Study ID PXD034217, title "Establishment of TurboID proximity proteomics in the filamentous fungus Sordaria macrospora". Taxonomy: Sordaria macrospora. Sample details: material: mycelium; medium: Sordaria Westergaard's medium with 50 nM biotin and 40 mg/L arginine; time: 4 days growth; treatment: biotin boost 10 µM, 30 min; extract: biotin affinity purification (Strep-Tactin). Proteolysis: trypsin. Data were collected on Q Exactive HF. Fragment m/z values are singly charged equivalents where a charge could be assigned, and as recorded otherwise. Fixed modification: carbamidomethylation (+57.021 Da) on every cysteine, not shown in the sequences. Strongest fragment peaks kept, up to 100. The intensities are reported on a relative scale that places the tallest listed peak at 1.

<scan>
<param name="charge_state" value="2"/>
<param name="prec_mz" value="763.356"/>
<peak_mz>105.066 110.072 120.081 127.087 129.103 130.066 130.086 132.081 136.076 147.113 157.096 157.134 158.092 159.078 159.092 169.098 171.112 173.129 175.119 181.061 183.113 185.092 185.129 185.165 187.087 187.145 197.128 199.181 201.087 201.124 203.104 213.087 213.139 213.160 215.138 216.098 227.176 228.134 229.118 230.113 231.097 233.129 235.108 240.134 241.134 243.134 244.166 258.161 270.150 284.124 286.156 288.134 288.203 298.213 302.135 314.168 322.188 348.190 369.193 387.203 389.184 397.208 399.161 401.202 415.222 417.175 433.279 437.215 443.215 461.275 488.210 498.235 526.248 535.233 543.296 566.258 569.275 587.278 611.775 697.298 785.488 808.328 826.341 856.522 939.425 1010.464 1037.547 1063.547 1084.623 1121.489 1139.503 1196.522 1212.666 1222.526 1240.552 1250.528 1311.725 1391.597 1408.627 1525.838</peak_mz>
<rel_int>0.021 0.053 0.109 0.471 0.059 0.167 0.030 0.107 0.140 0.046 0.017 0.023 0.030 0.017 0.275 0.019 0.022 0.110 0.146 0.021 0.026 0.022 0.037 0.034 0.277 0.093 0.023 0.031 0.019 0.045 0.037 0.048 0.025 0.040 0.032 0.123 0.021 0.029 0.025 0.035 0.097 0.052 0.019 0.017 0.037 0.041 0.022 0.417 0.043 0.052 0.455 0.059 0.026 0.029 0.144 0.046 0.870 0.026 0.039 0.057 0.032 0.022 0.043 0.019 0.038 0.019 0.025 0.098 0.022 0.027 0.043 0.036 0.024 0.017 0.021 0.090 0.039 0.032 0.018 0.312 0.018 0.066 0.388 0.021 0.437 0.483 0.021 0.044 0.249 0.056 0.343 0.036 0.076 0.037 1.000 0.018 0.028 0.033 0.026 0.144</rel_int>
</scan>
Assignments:
y10: 1240.552
y2: 322.188
y8: 1010.464
b2: 286.156
y7: 939.425
a2: 258.161
y6: 826.341
y9: 1139.503
y5: 697.298
imm W: 159.092
y1: 175.119
int. TEA: 302.135
imm F: 120.081
y3: 437.215
int. TE: 231.097
y4: 566.258
y6-H2O: 808.328
int. WT: 288.134
b3: 387.203
y9-H2O: 1121.489
int. TEA-H2O: 284.124
int. TE-H2O: 213.087
int. LE: 243.134
b5-H2O: 569.275
b3-H2O: 369.193
int. TEAL: 415.222
int. TE-CO: 203.104
int. AL: 185.129
b4-H2O: 498.235
b5: 587.278
int. LE-CO: 215.138
y1-NH3: 158.092
y11-H2O: 1408.627
int. AL-CO: 157.134
int. EALE: 443.215
int. WTE: 417.175
int. EA: 201.087
y10-H2O++: 611.775
Peptide call: VWTEALEMEDFR (0.99)
Modified residues: none
Elemental formula: C68H100N16O22S
Theoretical neutral mass: 1524.6919 Da
Matched intensity: 65%
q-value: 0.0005
From protein: MPN domain-containing protein (SMACR_01502, A0A8S8ZL55)
Taxon: Sordaria macrospora
Cleavage: one end was not made by the enzyme